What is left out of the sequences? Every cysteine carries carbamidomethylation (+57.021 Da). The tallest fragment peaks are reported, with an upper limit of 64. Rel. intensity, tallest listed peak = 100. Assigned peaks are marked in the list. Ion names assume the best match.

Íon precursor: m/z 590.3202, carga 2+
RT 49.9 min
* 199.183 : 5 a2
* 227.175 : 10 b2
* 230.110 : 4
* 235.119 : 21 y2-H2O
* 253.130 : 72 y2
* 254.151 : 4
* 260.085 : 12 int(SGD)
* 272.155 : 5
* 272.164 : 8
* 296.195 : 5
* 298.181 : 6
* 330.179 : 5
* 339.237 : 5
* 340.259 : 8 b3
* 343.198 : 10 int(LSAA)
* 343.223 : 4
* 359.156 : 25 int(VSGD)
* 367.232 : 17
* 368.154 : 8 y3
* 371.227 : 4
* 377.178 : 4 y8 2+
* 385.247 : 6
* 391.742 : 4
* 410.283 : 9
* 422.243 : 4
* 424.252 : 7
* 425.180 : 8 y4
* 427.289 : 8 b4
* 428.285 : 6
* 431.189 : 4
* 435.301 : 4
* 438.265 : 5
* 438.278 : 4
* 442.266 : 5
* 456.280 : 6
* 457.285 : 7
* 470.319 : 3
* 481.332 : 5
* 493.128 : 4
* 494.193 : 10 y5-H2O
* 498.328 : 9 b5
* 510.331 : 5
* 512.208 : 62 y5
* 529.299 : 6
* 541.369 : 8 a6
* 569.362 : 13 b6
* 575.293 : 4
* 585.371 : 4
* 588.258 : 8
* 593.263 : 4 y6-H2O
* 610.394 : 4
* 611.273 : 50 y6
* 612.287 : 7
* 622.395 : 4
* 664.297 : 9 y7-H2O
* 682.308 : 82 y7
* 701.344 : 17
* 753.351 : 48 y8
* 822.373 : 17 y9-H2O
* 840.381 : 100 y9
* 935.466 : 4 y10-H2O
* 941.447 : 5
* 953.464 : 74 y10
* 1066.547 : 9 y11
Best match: LLLSAAVSGDPH, 99%
Elemental formula: C52H86N14O17
Monoisotopic mass: 1178.6295 Da
Share of listed intensity explained: 76%
Bond coverage: 10 of 11
Neutral mass: 1178.626 Da
Order not shown by the fragments: P11-H12

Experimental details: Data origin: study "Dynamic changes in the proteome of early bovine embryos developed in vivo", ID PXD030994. Species sampled: Bos taurus. Experimental condition: strain: Holstein (donor dams); material: pooled embryos; setting: developed in vivo; time: 8-12 cell stage. The protease here was trypsin. Run on timsTOF Pro.